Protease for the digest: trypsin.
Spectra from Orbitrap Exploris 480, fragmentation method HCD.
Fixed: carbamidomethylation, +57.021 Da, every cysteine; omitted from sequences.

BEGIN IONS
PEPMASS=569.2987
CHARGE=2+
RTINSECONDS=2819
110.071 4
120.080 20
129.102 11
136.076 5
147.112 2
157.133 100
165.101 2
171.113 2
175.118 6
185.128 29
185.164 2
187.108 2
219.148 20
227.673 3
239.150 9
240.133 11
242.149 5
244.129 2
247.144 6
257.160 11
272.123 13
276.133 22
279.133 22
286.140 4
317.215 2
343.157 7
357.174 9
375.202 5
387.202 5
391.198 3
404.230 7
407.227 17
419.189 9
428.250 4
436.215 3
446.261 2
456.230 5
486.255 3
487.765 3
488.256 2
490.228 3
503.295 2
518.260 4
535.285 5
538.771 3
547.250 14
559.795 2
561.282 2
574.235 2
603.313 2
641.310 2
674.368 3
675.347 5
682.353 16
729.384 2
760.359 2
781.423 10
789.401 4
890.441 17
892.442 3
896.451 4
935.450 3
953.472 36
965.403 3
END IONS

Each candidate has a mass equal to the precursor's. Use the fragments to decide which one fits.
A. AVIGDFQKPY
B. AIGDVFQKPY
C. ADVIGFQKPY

Select B (AIGDVFQKPY). The number of matched b and y ions is 6 for A, 11 for B and 6 for C.

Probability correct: 0.99
Ion assignments: immonium F = 120.080, immonium Y = 136.076, a2 = 157.133, int IG = 171.113, b2 = 185.128, int VF-CO = 219.148, b3 = 242.149, int VF = 247.144, int QK = 257.160, int GDV = 272.123, int FQ = 276.133, y2 = 279.133, int IGD = 286.140, b4 = 357.174, int VFQ = 375.202, int FQK = 404.230, y3 = 407.227, int GDVF = 419.189, int DVFQ = 490.228, int VFQK = 503.295, y4-NH3 = 518.260, y4 = 535.285, b6 = 603.313, y5 = 682.353, y6 = 781.423, y7 = 896.451, y8-H2O = 935.450, y8 = 953.472